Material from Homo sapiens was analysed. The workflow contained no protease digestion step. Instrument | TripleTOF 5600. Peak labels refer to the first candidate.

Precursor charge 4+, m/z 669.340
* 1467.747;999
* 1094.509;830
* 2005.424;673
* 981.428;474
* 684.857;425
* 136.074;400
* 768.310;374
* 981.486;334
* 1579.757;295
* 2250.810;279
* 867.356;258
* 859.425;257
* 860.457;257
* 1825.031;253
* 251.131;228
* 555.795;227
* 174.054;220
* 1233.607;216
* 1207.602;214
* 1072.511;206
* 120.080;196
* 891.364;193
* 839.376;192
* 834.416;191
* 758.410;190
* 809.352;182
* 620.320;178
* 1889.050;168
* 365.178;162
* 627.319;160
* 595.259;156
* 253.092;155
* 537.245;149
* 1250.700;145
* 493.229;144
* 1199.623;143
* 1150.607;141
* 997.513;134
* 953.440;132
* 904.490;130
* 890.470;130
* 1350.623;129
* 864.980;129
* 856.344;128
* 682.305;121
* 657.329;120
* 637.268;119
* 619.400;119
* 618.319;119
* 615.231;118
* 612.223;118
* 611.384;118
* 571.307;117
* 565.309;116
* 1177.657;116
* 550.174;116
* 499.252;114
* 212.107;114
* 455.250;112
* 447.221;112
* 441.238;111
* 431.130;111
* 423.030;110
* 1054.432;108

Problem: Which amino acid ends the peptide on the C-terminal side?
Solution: Residue: aspartate (D).

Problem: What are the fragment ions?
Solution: y4 447.221; y8 860.457; y9 997.513; y9²⁺ 499.252; y10²⁺ 555.795; y11²⁺ 620.320; y12²⁺ 684.857; y13 1467.747; y15³⁺ 565.309; y16²⁺ 904.490; y22³⁺ 834.416; b1 174.054; b6 768.310; b7 867.356; b8 981.428; b9 1094.509; b10 1207.602; y12-H2O 1350.623; y17-H2O 1889.050; a7 839.376; internal-DH 253.092

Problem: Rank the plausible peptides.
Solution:
1. [Acetyl]-MNVDHEVNLLVEEIHRLGSKNAD (confident)

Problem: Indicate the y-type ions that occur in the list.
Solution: y4, y8, y9, y10, y11, y12, y13, y15, y16 and y22.

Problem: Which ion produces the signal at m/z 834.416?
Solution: Peak m/z 834.416 -> y22³⁺: the last 22 residues (NVDHEVNLLVEEIHRLGSKNAD), charge 3+.

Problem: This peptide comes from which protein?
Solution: Costars family protein ABRACL (ABRACL, Q9P1F3), residues 1 to 23.